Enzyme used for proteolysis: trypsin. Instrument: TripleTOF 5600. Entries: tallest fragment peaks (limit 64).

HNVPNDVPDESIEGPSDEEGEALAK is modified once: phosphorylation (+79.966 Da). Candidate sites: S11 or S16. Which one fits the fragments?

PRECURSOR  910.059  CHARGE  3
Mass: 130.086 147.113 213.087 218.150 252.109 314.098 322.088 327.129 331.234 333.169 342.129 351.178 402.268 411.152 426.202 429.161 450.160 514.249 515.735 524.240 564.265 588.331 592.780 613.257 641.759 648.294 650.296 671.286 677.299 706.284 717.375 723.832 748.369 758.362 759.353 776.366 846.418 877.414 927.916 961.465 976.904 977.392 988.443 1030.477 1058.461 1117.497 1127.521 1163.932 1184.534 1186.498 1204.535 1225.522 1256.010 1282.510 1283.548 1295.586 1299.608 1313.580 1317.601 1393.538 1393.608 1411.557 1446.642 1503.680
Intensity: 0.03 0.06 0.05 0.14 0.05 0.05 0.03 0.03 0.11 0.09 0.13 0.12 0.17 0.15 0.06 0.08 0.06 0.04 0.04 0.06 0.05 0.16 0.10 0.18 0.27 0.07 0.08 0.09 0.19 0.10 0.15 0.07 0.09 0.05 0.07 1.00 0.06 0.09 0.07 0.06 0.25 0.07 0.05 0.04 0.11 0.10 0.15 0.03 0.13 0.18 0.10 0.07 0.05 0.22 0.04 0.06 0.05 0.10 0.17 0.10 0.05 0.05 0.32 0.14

Agreement with y11^2 at 613.257, y12^2 at 641.759 and b13 at 1446.642 is found for S16 but not for S11. The modification is assigned to S16: HNVPNDVPDESIEGPS[Phospho]DEEGEALAK.

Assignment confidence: 0.99
Fragment assignments: {"776.366": "b7", "1446.642": "b13", "641.759": "y12^2", "976.904": "y18^2", "1282.510": "y12", "677.299": "b6", "613.257": "y11^2", "1186.498": "b11-H2O", "402.268": "y4", "1317.601": "b12", "588.331": "y6", "717.375": "y7", "1127.521": "y11-H3PO4", "1503.680": "b14", "218.150": "y2", "342.129": "int PDE", "1184.534": "y12-H3PO4", "351.178": "b3", "331.234": "y3", "1204.535": "b11", "592.780": "y12-H3PO4^2", "1117.497": "b10", "1313.580": "y13-H3PO4", "706.284": "y13^2", "1393.538": "y13-H2O", "671.286": "int PDESIE", "748.369": "a7", "333.169": "b3-H2O", "877.414": "p-H3PO4^3", "429.161": "int PDES", "650.296": "b12-H2O^2", "723.832": "b13^2", "927.916": "y18-H3PO4^2", "1225.522": "y11", "759.353": "b7-NH3", "961.465": "y9", "846.418": "y8", "147.113": "y1", "988.443": "b9", "1299.608": "b12-H2O", "1411.557": "y13", "564.265": "y11-H3PO4^2", "758.362": "b7-H2O", "1256.010": "b23^2", "252.109": "b2", "213.087": "int PD", "515.735": "y10-H3PO4^2", "1030.477": "y10-H3PO4", "327.129": "int PND", "1163.932": "b21^2", "130.086": "y1-NH3"}